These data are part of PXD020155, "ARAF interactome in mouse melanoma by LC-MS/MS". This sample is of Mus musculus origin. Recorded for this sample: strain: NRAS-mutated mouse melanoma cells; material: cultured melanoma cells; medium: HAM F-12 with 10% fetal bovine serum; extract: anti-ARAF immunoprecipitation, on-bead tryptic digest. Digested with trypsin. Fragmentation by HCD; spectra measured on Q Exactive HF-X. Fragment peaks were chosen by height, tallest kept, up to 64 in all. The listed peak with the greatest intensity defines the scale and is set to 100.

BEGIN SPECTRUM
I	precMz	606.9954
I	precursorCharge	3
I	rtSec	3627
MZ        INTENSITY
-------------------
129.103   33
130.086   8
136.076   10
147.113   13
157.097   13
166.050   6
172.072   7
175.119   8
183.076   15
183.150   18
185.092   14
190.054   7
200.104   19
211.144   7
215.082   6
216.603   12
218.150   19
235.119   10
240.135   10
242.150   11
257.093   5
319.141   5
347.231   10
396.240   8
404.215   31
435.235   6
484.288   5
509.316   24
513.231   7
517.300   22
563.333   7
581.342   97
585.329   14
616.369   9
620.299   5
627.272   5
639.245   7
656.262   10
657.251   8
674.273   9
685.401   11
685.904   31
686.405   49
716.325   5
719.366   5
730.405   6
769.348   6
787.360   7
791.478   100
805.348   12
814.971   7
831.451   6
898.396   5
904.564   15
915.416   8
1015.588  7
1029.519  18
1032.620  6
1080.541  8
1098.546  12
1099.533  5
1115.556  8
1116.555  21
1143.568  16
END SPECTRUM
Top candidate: AQNGDSTLQIPIPHSLK [0.99]
PTMs: none | Molecular formula: C79H131N23O26 | Theoretical neutral mass: 1817.9636 Da | Mass error: +0.4 ppm | Explained intensity: 44% | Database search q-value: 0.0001 | Protein match: Mediator of RNA polymerase II transcription subunit 23 (Med23, Q80YQ2) | Protein positions: 436-452 | Order not shown by the fragments: A1-Q2, N3-T7, P11-I12, S15-L16
What each peak is: 129.103 is y1-18, 130.086 is y1-17, 147.113 is y1, 183.076 is b2-17, 200.104 is b2, 347.231 is y3, 396.240 is y7^2, 435.235 is internal IPHS, 484.288 is y4, 563.333 is y5-18, 581.342 is y5, 656.262 is b7-18, 657.251 is b7-17, 674.273 is b7, 769.348 is b8-18, 787.360 is b8, 791.478 is y7, 898.396 is b9-17, 904.564 is y8, 915.416 is b9, 1015.588 is y9-17, 1032.620 is y9